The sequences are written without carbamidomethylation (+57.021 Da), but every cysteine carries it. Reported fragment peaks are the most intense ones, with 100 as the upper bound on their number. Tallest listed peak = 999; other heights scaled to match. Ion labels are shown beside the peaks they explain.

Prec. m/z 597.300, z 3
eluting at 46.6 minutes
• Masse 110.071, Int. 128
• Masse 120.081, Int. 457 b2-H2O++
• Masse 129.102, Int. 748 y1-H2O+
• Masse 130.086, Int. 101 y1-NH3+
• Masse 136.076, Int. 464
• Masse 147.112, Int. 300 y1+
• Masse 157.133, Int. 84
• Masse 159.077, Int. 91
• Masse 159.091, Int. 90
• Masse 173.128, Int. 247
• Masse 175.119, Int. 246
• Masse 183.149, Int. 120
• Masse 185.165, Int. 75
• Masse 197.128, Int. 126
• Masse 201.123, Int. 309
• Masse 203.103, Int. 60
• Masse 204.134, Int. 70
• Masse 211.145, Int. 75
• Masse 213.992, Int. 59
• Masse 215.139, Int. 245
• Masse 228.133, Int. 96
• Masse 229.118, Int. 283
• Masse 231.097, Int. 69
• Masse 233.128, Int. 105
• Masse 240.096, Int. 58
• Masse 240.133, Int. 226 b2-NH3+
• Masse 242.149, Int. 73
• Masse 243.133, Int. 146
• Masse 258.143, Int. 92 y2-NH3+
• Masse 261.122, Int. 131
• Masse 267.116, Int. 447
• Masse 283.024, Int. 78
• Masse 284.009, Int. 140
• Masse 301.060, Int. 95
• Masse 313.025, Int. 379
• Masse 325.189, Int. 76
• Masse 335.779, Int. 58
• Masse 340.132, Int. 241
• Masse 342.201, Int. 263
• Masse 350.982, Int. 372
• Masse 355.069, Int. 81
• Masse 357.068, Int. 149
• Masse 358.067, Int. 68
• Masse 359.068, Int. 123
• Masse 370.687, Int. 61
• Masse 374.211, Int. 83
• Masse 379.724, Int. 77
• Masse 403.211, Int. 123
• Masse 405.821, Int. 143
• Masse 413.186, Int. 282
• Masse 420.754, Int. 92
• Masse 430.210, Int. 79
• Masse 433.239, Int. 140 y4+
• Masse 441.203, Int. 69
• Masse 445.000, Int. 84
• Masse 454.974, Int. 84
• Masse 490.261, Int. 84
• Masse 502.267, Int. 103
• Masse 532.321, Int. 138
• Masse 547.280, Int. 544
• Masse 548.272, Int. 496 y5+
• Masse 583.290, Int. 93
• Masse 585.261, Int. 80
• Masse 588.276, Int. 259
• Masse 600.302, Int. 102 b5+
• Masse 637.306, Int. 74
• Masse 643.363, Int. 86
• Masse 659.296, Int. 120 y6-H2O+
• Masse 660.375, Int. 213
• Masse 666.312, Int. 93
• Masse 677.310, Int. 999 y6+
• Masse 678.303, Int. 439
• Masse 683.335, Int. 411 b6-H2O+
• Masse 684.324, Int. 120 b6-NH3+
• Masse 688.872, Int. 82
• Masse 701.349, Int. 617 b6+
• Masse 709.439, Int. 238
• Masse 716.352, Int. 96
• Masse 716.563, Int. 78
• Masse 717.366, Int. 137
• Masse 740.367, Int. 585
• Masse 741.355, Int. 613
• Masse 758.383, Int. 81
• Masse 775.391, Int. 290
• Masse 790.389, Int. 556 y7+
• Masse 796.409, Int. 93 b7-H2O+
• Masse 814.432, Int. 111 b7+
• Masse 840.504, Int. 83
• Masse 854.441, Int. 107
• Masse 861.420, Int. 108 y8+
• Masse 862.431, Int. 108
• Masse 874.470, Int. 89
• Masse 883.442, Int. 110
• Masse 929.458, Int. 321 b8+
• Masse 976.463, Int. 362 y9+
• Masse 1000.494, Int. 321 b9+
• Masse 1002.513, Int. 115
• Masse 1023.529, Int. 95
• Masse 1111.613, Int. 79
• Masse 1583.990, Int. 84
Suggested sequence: KQLN(deam)DTLDAIEDGTQK
P(correct): 70%
Also possible: KQ(deam)LNDTLDAIEDGTQK - 30%
These differ only in where the modification sits.
From protein: Transmembrane emp24 domain-containing protein 6 (TMED6, Q8WW62); Precursor neutral mass: 1788.878 Da

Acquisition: The sample originates from Homo sapiens. Enzymatic digestion was performed using trypsin. Tandem mass spectra were obtained by HCD.